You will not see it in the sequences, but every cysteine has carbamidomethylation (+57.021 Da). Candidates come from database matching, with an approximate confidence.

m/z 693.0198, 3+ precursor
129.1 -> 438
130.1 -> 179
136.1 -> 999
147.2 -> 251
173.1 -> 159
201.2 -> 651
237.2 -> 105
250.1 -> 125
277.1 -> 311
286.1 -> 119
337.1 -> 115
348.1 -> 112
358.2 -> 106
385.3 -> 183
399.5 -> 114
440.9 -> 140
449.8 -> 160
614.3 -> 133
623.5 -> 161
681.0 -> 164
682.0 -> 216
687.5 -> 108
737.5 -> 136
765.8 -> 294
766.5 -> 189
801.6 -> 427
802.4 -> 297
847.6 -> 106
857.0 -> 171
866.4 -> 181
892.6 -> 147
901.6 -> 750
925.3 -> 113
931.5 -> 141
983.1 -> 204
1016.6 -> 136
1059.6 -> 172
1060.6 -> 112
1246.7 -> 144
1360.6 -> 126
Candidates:
1) DLDKSTHTYTAQIDELVK (90%)
Mods: none | Molecular formula: C90H145N23O33 | Theoretical neutral mass: 2076.0375 Da | Protein: Ribosome-recycling factor (frr, A0QVE0) | Location: 159-176 | Species: Mycolicibacterium smegmatis | Observed mass: 2076.038 Da
Fragment annotation: y1 (147.2), y9 (1016.6), y16²⁺ (925.3), b7²⁺ (399.5), b8²⁺ (449.8), y1-H2O (129.1), a2 (201.2), immonium Y (136.1)

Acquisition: Species: Mycolicibacterium smegmatis. Recorded for this sample: material: whole cells; medium: Middlebrook 7H9; time: mid-exponential phase (OD600 0.8); genotype: wild type. The digest was prepared with trypsin. Acquisition instrument: Orbitrap Fusion. Fragment masses are of low resolution, good to about 0.5 m/z.